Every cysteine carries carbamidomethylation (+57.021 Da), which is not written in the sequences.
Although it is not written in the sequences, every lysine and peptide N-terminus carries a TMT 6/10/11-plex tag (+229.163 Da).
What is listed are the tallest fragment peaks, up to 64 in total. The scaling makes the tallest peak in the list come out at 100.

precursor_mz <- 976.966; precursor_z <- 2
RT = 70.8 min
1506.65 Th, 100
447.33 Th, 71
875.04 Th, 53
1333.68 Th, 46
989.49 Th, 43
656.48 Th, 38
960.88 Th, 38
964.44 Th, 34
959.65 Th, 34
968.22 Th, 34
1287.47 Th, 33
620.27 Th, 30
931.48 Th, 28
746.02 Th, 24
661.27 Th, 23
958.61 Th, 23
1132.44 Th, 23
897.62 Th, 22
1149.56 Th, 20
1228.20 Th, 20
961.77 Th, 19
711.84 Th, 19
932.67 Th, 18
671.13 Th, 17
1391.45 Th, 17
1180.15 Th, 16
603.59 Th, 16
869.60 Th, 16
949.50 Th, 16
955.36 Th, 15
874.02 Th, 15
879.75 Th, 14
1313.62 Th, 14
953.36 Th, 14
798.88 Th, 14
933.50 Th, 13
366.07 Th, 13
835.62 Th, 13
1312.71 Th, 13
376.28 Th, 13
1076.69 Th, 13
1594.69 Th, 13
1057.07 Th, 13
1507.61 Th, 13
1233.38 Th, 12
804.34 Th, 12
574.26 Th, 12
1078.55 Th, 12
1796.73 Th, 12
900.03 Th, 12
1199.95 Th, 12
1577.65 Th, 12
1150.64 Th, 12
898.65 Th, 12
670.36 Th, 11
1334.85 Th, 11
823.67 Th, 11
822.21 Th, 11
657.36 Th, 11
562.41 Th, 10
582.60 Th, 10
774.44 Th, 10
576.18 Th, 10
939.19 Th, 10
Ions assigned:
- 376.28: y1
- 447.33: y2
- 562.41: y3
- 661.27: y4
- 989.49: y7
- 1149.56: y8
- 1333.68: y10
- 1594.69: y12
- 620.27: b3
- 804.34: b5
- 964.44: b6
- 1132.44: b8
- 1391.45: b10
- 1506.65: b11
- 1577.65: b12
- 968.22: parent-18^2
- 1150.64: y8 M+1
- 1334.85: y10 M+1
- 1507.61: b11 M+1
Top hit: ETCPSCPACVDAK, probability 0.99
Chemical formula: C74[13C]8H135N19[15N]2O27S3 | Matched intensity: 41% | Cleavages seen: 9 of 12 | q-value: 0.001 | Protein match: Rho GTPase-activating protein 35 (ARHGAP35, Q9NRY4) | Residues: 557-569 | Observed mass: 1951.917 Da

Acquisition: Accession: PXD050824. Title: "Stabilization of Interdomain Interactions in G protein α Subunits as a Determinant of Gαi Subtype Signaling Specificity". The material is from Homo sapiens. Proteolysis: trypsin. Run on Orbitrap Fusion, fragmented with CID. Expect fragment mass errors of up to 0.5 m/z.